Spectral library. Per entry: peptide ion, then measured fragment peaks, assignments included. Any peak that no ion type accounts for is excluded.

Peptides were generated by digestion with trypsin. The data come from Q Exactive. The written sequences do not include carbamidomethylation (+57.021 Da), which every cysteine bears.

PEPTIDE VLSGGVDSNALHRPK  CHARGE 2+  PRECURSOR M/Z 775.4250
129.102	3	y1-H2O
147.113	2	y1
185.165	18	a2
202.082	2	internal SN
213.160	9	b2
244.166	6	y2
301.151	2	internal SGGV
386.241	1	a5
400.267	11	y3
414.236	2	b5
416.178	2	internal VDSN
519.279	2	y9 2+
537.326	15	y4
597.325	1	y11 2+
650.413	8	y5
660.349	2	y13-H2O 2+
660.840	4	y13-NH3 2+
717.385	2	y14-NH3 2+
721.450	2	y6
835.493	4	y7
922.522	31	y8
1020.529	2	y9-NH3
1037.549	38	y9
1193.635	6	y11
1250.666	33	y12
1306.692	4	b13
1320.674	2	y13-NH3
1321.667	3	y13-NH3 isotope
1337.692	100	y13
1450.779	9	y14
Chance of being right: 99%

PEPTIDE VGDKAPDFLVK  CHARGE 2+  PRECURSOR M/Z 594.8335
84.081	41	K-NH3 immonium
86.097	100	L/I immonium
120.081	14	F immonium
129.102	74	a2
130.086	27	y1-NH3
147.113	47	y1
246.182	9	y2
453.245	4	b5-H2O
471.260	12	b5
506.335	4	y4
683.344	5	b7
718.415	23	y6
771.450	11	y7-H2O
789.447	20	y7
830.409	18	b8
943.490	7	b9
1025.517	12	b10-NH3
Chance of being right: 99%

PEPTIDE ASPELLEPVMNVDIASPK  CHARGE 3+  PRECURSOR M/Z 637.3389
147.113	18	y1
157.098	5	y3-H2O 2+
159.076	7	b2
226.155	12	y2-H2O
228.134	6	a3
244.166	58	y2
300.156	5	internal DIA
314.135	9	internal SPE
329.146	13	internal NVD
331.197	42	y3
340.187	85	internal PEL
384.223	6	y4-H2O
402.236	24	y4
442.211	7	internal PVMN
453.271	27	internal PELL
460.188	6	internal MNVD
480.246	9	b5-H2O
498.255	13	b5
515.323	36	y5
582.315	78	internal PELLE
585.815	9	y11 2+
593.331	8	b6-H2O
611.342	13	b6
630.346	79	y6
679.367	6	internal PELLEP
722.373	11	b7-H2O
729.420	60	y7
740.386	9	b7
826.432	8	y8-NH3
843.458	100	y8
974.499	98	y9
1170.613	20	y11
Chance of being right: 99%

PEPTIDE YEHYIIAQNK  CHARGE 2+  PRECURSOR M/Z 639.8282
101.071	13	Q immonium
102.055	5	E immonium
110.071	89	H immonium
129.103	59	y1-H2O
130.086	16	y1-NH3
136.076	37	Y immonium
147.113	21	y1
200.104	6	internal AQ
227.176	2	internal II
243.146	3	y2-H2O
244.130	12	y2-NH3
249.098	10	internal EH-H2O
261.156	44	y2
265.118	20	a2
267.110	14	internal EH
273.135	24	internal HY-CO
301.129	41	internal HY
314.147	2	internal AQN
371.205	12	y3-H2O
372.190	11	y3-NH3
389.215	13	y3
390.240	8	internal YII
412.162	27	b3-H2O
414.216	18	internal HYI
430.172	100	b3
443.225	3	y4-NH3
460.252	38	y4
527.300	8	internal HYII
543.258	3	internal EHYI
556.314	3	y5-NH3
565.243	31	a4
573.334	45	y5
593.237	43	b4
669.395	6	y6-NH3
678.328	7	a5
686.419	60	y6
706.320	49	b5
819.405	21	b6
832.455	6	y7-NH3
849.484	68	y7
890.442	11	b7
986.543	59	y8
Chance of being right: 99%